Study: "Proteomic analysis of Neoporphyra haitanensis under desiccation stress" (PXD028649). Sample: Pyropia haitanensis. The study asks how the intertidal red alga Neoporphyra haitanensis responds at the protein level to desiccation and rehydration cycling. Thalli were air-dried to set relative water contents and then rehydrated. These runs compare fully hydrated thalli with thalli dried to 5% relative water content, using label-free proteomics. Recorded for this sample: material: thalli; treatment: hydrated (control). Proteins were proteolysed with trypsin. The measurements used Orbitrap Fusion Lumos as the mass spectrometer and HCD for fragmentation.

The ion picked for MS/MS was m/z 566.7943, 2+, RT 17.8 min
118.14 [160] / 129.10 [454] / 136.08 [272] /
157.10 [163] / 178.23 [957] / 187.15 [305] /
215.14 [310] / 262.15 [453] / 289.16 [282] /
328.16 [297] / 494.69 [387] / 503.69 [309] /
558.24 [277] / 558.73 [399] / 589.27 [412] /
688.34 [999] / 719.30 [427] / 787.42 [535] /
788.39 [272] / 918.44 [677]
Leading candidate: ITMVVQGDNR
Chance of being right: 99%
Modifications: none; Monoisotopic mass: 1131.5706 Da; Mass error: +3.0 ppm; Matched intensity: 46%; Backbone bonds with an ion: 5 of 9; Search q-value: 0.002; Observed mass: 1131.574 Da
Assignments:
118.14 [160] [none] / 129.10 [454] [none] / 136.08 [272] [none] /
157.10 [163] [none] / 178.23 [957] [none] / 187.15 [305] [a2] /
215.14 [310] [b2] / 262.15 [453] [none] / 289.16 [282] [y2] /
328.16 [297] [b3-H2O] / 494.69 [387] [none] / 503.69 [309] [none] /
558.24 [277] [none] / 558.73 [399] [none] / 589.27 [412] [y5] /
688.34 [999] [y6] / 719.30 [427] [none] / 787.42 [535] [y7] /
788.39 [272] [none] / 918.44 [677] [y8]